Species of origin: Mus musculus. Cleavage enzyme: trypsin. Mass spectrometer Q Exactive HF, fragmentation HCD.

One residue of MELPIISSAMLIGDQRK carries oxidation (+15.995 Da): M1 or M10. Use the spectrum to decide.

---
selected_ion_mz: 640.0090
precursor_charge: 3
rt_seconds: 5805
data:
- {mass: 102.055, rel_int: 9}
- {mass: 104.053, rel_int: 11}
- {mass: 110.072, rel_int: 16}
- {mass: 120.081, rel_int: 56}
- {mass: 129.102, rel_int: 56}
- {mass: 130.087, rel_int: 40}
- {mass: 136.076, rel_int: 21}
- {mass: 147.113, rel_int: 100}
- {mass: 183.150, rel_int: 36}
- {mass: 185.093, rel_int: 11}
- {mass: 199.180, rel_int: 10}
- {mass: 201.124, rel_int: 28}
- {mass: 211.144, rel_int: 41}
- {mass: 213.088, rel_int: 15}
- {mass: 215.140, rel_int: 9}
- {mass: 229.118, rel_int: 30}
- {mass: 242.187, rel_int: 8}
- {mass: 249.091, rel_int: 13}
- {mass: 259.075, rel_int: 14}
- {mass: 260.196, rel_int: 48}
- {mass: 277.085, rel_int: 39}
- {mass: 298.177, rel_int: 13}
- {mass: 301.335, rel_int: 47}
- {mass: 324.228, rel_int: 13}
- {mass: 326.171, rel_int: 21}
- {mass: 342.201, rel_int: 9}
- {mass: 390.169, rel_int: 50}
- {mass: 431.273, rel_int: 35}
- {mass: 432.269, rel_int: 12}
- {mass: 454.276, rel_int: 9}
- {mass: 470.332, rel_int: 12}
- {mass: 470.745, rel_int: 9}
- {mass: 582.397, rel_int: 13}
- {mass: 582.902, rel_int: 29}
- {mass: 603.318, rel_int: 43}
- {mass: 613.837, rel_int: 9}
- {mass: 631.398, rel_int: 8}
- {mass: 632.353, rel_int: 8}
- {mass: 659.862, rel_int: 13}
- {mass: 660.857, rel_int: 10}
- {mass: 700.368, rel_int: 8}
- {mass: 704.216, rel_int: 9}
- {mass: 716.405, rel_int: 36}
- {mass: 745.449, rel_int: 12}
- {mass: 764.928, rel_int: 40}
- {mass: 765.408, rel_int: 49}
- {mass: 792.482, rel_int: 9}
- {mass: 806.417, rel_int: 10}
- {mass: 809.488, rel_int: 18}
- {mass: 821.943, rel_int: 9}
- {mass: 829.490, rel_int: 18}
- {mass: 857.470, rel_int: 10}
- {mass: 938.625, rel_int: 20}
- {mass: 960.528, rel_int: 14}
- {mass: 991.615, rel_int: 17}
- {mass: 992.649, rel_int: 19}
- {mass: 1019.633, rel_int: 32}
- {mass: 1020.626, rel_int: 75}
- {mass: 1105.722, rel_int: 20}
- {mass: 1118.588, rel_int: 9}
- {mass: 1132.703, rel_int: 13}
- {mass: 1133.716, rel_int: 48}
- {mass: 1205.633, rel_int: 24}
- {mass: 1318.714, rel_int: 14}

Position of the modification: M1. Written out: M[Oxidation]ELPIISSAMLIGDQRK. Ion evidence (b2 at 277.085, b3 at 390.169 and y14++ at 764.928) fits M1, not M10.

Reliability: confident
Peak identities: 102.055 E immonium; 104.053 M immonium; 129.102 y1-H2O; 130.087 y1-NH3; 147.113 y1; 213.088 b2-CH4SO; 249.091 a2; 259.075 b2-H2O; 277.085 b2; 324.228 int LPI; 326.171 b3-CH4SO; 390.169 b3; 431.273 y3; 603.318 y5; 659.862 y12++; 716.405 y6; 764.928 y14++; 829.490 y7; 960.528 y8; 1118.588 y10; 1205.633 y11; 1318.714 y12